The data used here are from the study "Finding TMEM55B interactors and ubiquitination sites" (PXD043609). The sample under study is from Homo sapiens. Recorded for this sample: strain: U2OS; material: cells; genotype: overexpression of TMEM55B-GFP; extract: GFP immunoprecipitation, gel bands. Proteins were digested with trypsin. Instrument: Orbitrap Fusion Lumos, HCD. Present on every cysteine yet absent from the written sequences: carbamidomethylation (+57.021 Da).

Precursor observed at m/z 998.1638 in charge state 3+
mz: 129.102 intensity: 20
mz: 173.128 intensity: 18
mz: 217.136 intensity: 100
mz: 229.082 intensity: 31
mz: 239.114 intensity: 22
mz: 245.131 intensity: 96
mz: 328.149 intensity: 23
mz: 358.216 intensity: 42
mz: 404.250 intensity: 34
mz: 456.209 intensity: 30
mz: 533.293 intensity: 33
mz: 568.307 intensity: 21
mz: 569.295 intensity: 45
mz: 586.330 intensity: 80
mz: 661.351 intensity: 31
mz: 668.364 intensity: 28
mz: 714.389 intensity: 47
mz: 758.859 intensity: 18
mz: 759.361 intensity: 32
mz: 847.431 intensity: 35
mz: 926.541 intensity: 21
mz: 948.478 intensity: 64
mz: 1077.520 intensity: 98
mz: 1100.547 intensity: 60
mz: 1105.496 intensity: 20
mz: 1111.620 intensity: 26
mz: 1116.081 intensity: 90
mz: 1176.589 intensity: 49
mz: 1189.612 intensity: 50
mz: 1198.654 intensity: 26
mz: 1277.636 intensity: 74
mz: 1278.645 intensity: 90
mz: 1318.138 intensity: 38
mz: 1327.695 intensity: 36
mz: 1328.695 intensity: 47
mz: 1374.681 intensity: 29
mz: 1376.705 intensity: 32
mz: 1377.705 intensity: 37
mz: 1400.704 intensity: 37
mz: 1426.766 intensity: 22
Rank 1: MLLADQGQSWKEEVVTVETWQEGSLK with an M+1 precursor [probable, 85%]
Formula: C132H207N33O44S
Calculated mass: 2990.4695 Da
Bond coverage: 12 of 25
Observed mass: 2991.470 Da (M+1 peak)
Residues the ladder does not order: M1-L2, A4-E13, G23-K26
Fragment ions:
mz: 129.102 intensity: 20 label: y1-H2O
mz: 173.128 intensity: 18 label: ?
mz: 217.136 intensity: 100 label: a2
mz: 229.082 intensity: 31 label: ?
mz: 239.114 intensity: 22 label: ?
mz: 245.131 intensity: 96 label: b2
mz: 328.149 intensity: 23 label: ?
mz: 358.216 intensity: 42 label: b3
mz: 404.250 intensity: 34 label: y4
mz: 456.209 intensity: 30 label: ?
mz: 533.293 intensity: 33 label: y5
mz: 568.307 intensity: 21 label: ?
mz: 569.295 intensity: 45 label: ?
mz: 586.330 intensity: 80 label: ?
mz: 661.351 intensity: 31 label: y6
mz: 668.364 intensity: 28 label: ?
mz: 714.389 intensity: 47 label: ?
mz: 758.859 intensity: 18 label: b13++
mz: 759.361 intensity: 32 label: b13++ iso1
mz: 847.431 intensity: 35 label: y7
mz: 926.541 intensity: 21 label: ?
mz: 948.478 intensity: 64 label: y8
mz: 1077.520 intensity: 98 label: y9
mz: 1100.547 intensity: 60 label: ?
mz: 1105.496 intensity: 20 label: ?
mz: 1111.620 intensity: 26 label: ?
mz: 1116.081 intensity: 90 label: ?
mz: 1176.589 intensity: 49 label: y10
mz: 1189.612 intensity: 50 label: ?
mz: 1198.654 intensity: 26 label: ?
mz: 1277.636 intensity: 74 label: y11
mz: 1278.645 intensity: 90 label: y11 iso1
mz: 1318.138 intensity: 38 label: ?
mz: 1327.695 intensity: 36 label: ?
mz: 1328.695 intensity: 47 label: ?
mz: 1374.681 intensity: 29 label: ?
mz: 1376.705 intensity: 32 label: y12
mz: 1377.705 intensity: 37 label: y12 iso1
mz: 1400.704 intensity: 37 label: ?
mz: 1426.766 intensity: 22 label: ?